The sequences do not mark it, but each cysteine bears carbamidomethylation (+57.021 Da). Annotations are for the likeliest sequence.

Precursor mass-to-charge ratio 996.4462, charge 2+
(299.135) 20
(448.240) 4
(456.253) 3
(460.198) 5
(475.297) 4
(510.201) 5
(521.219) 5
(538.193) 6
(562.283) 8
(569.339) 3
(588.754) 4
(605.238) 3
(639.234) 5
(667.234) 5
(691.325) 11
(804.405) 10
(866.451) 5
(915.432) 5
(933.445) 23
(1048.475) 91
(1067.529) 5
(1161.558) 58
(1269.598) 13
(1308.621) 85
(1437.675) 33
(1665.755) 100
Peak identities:
ion	m/z
y3	448.240
y4	562.283
y5	691.325
y6	804.405
y7	933.445
y8	1048.475
y9	1161.558
y10	1308.621
y11	1437.675
y14	1665.755
y7-H2O	915.432
b5-NH3	538.193
b6-NH3	667.234
a2	299.135
Ranked matches:
1. YYGGNEFIDEIENLCR [almost certain, 99%]
Modifications: only the fixed ones
Bonds covered: 10 of 15
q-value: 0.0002

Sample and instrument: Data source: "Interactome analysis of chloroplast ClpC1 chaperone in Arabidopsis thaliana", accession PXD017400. The biological material was derived from Arabidopsis thaliana. Sample conditions: material: rosette leaf, StrepTactin affinity eluate. Protease for the digest: trypsin. MS instrument: Q Exactive.